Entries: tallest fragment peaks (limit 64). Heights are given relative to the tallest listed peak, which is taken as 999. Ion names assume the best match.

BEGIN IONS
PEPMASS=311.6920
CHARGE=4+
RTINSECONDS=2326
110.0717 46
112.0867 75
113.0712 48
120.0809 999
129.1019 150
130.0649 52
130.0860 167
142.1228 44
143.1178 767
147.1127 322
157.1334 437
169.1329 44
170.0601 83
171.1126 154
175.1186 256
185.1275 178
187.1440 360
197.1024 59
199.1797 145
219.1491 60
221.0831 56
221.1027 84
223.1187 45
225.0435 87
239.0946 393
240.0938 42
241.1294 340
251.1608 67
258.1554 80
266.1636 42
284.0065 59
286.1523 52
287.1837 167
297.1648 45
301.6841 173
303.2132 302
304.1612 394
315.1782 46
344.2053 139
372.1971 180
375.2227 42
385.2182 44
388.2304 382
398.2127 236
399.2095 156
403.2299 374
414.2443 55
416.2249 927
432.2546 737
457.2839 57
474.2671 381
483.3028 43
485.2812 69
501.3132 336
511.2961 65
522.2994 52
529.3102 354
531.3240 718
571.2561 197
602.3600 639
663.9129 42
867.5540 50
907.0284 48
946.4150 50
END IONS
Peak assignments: 112.0867 = imm. R-NH3, 129.1019 = y1-H2O, 130.0860 = y1-NH3, 143.1178 = internal AV-CO, 147.1127 = y1, 157.1334 = internal LA-CO, 171.1126 = internal AV, 185.1275 = internal LA, 241.1294 = b2-NH3, 258.1554 = b2, 266.1636 = y4++, 286.1523 = internal ER, 287.1837 = a3, 297.1648 = b3-H2O, 301.6841 = y5++, 303.2132 = y2, 315.1782 = b3, 385.2182 = internal VER, 388.2304 = a4, 398.2127 = b4-H2O, 414.2443 = y3-H2O, 416.2249 = b4, 432.2546 = y3, 501.3132 = a5, 511.2961 = b5-H2O, 529.3102 = b5, 531.3240 = y4, 602.3600 = y5
Candidate peptides:
1. TRGTLLAVERK [99%]
PTMs: none
Elemental formula: C53H98N18O16
Monoisotopic mass: 1242.7408 Da
Precursor error: -1.5 ppm
Backbone bonds with an ion: 9 of 10
Source protein: Thrombospondin-1 (Thbs1, P35441)
Species: Mus musculus
Measured neutral mass: 1242.739 Da
Stretches of unproven order: T1-R2

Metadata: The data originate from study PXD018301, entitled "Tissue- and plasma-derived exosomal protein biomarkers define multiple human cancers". The study covers Homo sapiens and Mus musculus. The sample: strain: Pan02 (pancreatic cancer cell line); material: exosomes from cell culture supernatant; extract: sequential ultracentrifugation, tryptic digest. Proteins were proteolysed with trypsin. Frag. method: HCD.